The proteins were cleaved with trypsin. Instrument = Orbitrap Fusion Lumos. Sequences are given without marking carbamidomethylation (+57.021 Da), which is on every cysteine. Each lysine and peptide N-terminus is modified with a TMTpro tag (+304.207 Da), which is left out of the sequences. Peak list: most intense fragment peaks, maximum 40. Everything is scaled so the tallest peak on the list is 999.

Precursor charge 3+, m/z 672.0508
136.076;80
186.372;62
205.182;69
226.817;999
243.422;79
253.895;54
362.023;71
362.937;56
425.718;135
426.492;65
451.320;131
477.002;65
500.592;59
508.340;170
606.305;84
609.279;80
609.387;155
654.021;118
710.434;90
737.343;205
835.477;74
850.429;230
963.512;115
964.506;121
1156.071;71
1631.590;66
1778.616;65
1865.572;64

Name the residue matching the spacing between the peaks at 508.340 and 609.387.
The gap is 101.047, which matches threonine (T), residue mass 101.048.

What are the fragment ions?
451.320 -> y(1) +K; 508.340 -> y(2) +G; 609.387 -> y(3) +T; 710.434 -> y(4) +T; 606.305 -> b(3) +N[+0.9840]AD; 737.343 -> b(4) +M; 850.429 -> b(5) +L; 963.512 -> b(6) +L

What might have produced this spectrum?
1. N[+0.9840]ADMLLLDLTTGK [0.95]

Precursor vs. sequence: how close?
That is an error of -0.4 ppm, since the calculated m/z is 672.0511.

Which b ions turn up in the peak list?
b3, b4, b5 and b6.

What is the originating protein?
Tol-Pal system protein TolB (tolB, Q6MRB2), residues 245 to 257.

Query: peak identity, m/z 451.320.
Peak m/z 451.320 -> y(1): the last residue (K), charge 1+.